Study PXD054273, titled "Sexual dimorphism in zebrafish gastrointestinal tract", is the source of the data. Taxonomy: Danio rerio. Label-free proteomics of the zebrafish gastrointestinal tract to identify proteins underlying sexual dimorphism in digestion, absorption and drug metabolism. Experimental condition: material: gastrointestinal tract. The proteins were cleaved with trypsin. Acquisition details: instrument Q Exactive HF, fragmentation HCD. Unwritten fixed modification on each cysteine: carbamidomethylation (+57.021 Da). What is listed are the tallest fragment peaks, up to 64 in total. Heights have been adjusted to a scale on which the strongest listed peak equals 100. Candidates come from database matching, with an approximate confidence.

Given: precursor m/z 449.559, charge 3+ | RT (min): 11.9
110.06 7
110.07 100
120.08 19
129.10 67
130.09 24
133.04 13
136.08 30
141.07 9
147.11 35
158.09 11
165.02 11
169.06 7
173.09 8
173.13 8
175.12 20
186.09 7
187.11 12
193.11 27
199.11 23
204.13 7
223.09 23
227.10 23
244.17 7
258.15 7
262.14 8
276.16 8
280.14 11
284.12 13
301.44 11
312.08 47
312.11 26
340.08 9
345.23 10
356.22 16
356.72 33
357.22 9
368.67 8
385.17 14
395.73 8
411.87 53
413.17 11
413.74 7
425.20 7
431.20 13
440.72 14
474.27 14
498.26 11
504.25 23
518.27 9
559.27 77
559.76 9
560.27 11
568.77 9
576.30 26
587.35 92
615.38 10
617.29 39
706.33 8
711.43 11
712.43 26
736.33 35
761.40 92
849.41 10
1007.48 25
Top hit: IPESAICGEKDK
Posterior probability: 99%
Modified residues: only the fixed ones
Molecular formula: C56H95N15O21S
Share of listed intensity explained: 38%
Cleavages seen: 8 of 11
From protein: Serotransferrin (tfa, B8JL43)
Protein positions: 455-466
Residues whose order the peaks leave open: S4-A5, G8-K10
Assignments:
147.11: y1
262.14: y2
576.30: y5
736.33: y6
368.67: y6 2+
849.41: y7
1007.48: y9
504.25: y9 2+
568.77: y10 2+
617.29: y11 2+
411.87: y11 3+
498.26: b5
129.10: y1-H2O
130.09: y1-NH3
187.11: y3-NH3 2+
559.27: y5-NH3
280.14: y5-NH3 2+
559.76: y10-H2O 2+
385.17: internal-PESA
133.04: imm(C(cam))
560.27: y10-H2O 2+ 13C